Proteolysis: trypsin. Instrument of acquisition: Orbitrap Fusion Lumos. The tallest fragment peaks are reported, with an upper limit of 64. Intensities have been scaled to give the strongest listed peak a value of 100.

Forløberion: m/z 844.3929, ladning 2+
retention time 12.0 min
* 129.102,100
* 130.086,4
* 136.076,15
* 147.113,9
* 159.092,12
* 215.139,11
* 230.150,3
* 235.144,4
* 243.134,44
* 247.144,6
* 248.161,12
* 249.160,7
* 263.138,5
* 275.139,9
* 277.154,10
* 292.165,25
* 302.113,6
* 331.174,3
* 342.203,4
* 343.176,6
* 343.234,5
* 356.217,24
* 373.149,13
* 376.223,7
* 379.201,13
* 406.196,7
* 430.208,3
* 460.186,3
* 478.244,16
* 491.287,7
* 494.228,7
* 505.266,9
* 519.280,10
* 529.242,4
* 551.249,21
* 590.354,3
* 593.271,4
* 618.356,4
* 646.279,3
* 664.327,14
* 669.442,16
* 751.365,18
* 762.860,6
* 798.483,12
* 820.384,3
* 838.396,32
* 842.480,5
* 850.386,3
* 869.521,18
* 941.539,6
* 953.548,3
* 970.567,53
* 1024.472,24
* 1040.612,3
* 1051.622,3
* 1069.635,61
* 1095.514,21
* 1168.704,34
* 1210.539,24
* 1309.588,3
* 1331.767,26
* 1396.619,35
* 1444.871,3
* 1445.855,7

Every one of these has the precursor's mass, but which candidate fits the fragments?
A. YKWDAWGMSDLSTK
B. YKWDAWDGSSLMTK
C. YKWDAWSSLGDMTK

C, sequence YKWDAWSSLGDMTK.

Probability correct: 0.99
Ion assignments:
* 129.102 = y1-H2O
* 130.086 = y1-NH3
* 136.076 = Imm-Y
* 147.113 = y1
* 159.092 = Imm-W
* 230.150 = y2-H2O
* 248.161 = y2
* 275.139 = b2-NH3
* 292.165 = b2
* 373.149 = int. WDA
* 379.201 = y3
* 430.208 = int. KWD
* 478.244 = b3
* 494.228 = y4
* 551.249 = y5
* 593.271 = b4
* 664.327 = y6
* 751.365 = y7
* 762.860 = y13²⁺
* 820.384 = y8-H2O
* 838.396 = y8
* 850.386 = b6
* 1095.514 = y10
* 1210.539 = y11
* 1309.588 = b11
* 1396.619 = y12